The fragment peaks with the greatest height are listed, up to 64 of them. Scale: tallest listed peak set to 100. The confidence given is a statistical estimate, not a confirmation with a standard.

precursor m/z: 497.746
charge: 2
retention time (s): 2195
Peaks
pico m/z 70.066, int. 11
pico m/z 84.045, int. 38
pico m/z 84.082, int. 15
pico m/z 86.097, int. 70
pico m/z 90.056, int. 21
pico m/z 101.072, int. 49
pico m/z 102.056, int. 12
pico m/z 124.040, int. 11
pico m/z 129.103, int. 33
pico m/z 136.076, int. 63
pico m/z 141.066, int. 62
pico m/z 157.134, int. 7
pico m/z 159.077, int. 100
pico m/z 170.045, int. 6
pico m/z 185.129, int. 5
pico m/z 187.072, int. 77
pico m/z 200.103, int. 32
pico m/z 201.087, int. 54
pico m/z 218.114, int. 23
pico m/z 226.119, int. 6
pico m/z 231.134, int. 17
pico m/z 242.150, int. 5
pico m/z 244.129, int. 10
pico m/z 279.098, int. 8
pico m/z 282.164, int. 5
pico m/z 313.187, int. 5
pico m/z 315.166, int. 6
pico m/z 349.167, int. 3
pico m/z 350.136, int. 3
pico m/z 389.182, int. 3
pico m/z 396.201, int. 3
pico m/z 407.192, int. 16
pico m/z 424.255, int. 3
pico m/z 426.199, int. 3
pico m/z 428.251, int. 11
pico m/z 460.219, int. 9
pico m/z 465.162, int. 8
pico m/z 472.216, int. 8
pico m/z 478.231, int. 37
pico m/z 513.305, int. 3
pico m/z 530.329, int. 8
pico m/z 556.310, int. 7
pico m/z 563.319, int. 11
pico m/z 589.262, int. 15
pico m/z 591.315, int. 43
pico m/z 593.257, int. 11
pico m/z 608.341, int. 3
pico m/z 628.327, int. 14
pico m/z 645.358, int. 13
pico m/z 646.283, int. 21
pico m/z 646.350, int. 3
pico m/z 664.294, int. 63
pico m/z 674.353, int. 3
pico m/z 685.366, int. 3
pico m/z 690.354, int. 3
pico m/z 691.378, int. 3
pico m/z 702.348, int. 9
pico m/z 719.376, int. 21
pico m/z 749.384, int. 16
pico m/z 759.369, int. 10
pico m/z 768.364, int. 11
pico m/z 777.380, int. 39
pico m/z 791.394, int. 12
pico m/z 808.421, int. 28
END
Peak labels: {"immonium E-H2O": 84.05, "immonium K-NH3": 84.08, "immonium L/I": 86.10, "y1": 90.06, "immonium Q": 101.07, "immonium E": 102.06, "immonium Y": 136.08, "int AI-CO": 157.13, "a2": 159.08, "int AI": 185.13, "b2": 187.07, "y2-H2O": 200.10, "y2-NH3": 201.09, "y2": 218.11, "int IQ": 242.15, "int DK": 244.13, "int YD": 279.10, "y3-H2O": 313.19, "int DKA": 315.17, "b3": 350.14, "y7-NH3++": 396.20, "int YDK": 407.19, "int DKAI": 428.25, "b4": 465.16, "int YDKA": 478.23, "y5-NH3": 513.31, "y5": 530.33, "b5": 593.26, "y6-NH3": 628.33, "y6": 645.36, "b6-H2O": 646.28, "b6": 664.29, "a7": 749.38, "b7-H2O": 759.37, "b7": 777.38, "y7-NH3": 791.39, "y7": 808.42}
ID: GEYDKAIQA
Confidence: 99%
Other candidates: none
Molecular formula: C43H67N11O16
Share of listed intensity explained: 75%
Bond coverage: 7 of 8
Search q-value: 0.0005
Protein: Superkiller complex protein 3 (SKIC3, Q6PGP7)
Location: 1034-1042

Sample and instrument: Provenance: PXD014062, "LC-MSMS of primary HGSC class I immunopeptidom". The sample comes from Homo sapiens. Conditions of this sample: material: ovarian tumor tissue; clinical group: high-grade serous ovarian carcinoma; extract: MHC class I immunoprecipitated peptides (W6/32). Proteolytic digestion was not part of the sample preparation. Which instrument? Q Exactive HF.